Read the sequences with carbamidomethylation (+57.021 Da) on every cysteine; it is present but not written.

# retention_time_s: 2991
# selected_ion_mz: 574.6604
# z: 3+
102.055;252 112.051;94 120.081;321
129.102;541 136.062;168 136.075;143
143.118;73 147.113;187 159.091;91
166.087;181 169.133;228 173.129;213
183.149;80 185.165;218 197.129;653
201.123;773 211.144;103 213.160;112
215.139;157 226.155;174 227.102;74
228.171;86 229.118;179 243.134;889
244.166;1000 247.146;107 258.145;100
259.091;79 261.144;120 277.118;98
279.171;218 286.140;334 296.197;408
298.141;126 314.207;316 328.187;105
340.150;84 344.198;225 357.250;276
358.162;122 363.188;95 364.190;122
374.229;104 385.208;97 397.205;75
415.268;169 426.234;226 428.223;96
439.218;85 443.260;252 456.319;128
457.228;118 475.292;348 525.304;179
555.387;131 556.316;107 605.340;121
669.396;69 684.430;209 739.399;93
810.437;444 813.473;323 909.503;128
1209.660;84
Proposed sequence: DGLVKPEAVEEVVLPK
Reliability: 99%
Modifications: none
Formula: C78H132N18O25
Mass error: -1.0 ppm
Matched intensity: 40%
Cleavages seen: 12 of 15
Assignments: 102.06 -> immonium E; 129.10 -> y1-H2O; 147.11 -> y1; 226.16 -> y2-H2O; 244.17 -> y2; 258.15 -> a3; 286.14 -> b3; 298.14 -> int. PEA; 328.19 -> int. EVV; 340.15 -> int. VEE-H2O; 357.25 -> y3; 358.16 -> int. VEE; 385.21 -> b4; 397.21 -> b8-NH3^2+; 426.23 -> int. KPEA; 456.32 -> y4; 457.23 -> int. VEEV; 555.39 -> y5; 605.34 -> y11^2+; 684.43 -> y6; 739.40 -> b7; 810.44 -> b8; 813.47 -> y7; 909.50 -> b9

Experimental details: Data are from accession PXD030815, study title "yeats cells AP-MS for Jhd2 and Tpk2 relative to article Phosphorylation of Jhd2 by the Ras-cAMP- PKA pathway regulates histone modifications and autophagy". Sample organism: Saccharomyces cerevisiae. The study asks how glucose availability, via the Ras-cAMP-PKA pathway, regulates histone H3K4 trimethylation through phosphorylation of the demethylase Jhd2 by the PKA subunit Tpk2. Affinity purification-mass spectrometry of tagged Jhd2 and Tpk2 from yeast was used to find interacting proteins and to map Jhd2 phosphorylation sites (S321, S340). Recorded for this sample: material: affinity-purified protein complexes from cell lysate; medium: YPD rich medium; time: grown to OD600 1.0; extract: anti-FLAG or IgG bead affinity purification, on-bead trypsin digest. Digestion of the proteins employed trypsin. Fragmentation: HCD; instrument: Q Exactive HF.